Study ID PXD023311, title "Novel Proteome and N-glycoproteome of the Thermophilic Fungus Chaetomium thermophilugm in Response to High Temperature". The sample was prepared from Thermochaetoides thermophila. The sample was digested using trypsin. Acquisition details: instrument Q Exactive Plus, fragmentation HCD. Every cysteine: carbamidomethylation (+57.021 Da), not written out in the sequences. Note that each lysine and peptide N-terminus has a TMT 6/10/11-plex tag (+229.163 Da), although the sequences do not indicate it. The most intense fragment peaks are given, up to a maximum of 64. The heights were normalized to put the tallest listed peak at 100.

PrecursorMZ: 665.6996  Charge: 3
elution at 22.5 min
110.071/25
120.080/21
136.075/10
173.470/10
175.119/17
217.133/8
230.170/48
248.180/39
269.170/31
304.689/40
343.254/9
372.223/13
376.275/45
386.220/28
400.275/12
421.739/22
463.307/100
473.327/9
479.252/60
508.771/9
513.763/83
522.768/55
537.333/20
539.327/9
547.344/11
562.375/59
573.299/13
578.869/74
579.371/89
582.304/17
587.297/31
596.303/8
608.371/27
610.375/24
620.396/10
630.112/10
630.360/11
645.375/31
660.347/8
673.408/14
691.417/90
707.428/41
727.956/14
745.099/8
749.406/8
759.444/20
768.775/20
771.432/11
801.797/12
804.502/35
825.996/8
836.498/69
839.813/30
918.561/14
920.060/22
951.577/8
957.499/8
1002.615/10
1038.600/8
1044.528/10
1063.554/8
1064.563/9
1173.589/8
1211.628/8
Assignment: AVHAYADSFIEVSK (high)
Mods: only the fixed ones
Precursor mass error: -5.5 ppm
Intensity explained: 56%
Cleavages seen: 12 of 13
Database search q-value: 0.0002
Source protein: Glucoamylase (CTHT_0020730, G0S3E5)
Residues whose order the peaks leave open: A1-V2
Annotated peaks:
| m/z | ion |
|---|---|
| 463.307 | y2 |
| 691.417 | y4 |
| 513.763 | b8-H2O 2+ |
| 479.252 | b7 2+ |
| 562.375 | y3 |
| 522.768 | b8 2+ |
| 230.170 | tag ion |
| 376.275 | y1 |
| 304.689 | b4 2+ |
| 804.502 | y5 |
| 269.170 | b3 2+ |
| 587.297 | b9-H2O 2+ |
| 386.220 | b5 2+ |
| 608.371 | b4 |
| 110.071 | imm(H) |
| 421.739 | b6 2+ |
| 120.080 | imm(F) |
| 537.333 | b3 |
| 673.408 | y4-H2O |
| 400.275 | b2 |
| 771.432 | b5 |
| 136.075 | imm(Y) |
| 1044.528 | b8 |
| 596.303 | b9 2+ |
| 1038.600 | y7 |
| 957.499 | b7 |
| 951.577 | y6 |
| 1173.589 | b9-H2O |